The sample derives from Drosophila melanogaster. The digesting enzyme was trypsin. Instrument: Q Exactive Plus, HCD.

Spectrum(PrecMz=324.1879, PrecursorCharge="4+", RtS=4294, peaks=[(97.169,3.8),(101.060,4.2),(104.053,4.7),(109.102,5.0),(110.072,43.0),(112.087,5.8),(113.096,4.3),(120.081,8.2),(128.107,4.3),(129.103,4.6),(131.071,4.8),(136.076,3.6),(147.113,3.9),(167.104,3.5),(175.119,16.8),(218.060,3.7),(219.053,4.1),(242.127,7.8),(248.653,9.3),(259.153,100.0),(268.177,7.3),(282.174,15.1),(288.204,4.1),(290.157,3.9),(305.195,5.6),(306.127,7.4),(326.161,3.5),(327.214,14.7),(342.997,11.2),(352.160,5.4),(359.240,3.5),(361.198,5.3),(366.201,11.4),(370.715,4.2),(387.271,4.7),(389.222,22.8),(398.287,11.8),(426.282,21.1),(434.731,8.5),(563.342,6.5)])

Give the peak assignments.
175.119 [y1]; 259.153 [y3(2+)]; 366.201 [y5(2+)]; 434.731 [y6(2+)]; 290.157 [y6(3+)]; 327.214 [b3]; 426.282 [b4]; 563.342 [b5]; 282.174 [b5(2+)]; 389.222 [b7(2+)]; 398.287 [a4]; 352.160 [int. HVD]; 110.072 [immonium H]; 112.087 [immonium R-NH3]

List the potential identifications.
RIGVHVDWRR, 0.99

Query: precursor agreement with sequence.
The calculated m/z equals 324.1876; accordingly, the error equals +0.8 ppm.

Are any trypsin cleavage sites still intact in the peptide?
2, on the C-terminal side of R1 and R9.

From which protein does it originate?
leucine--tRNA ligase (LeuRS, Q8MRF8), residues 195 to 204 (not unique: other genes encoding it, 1).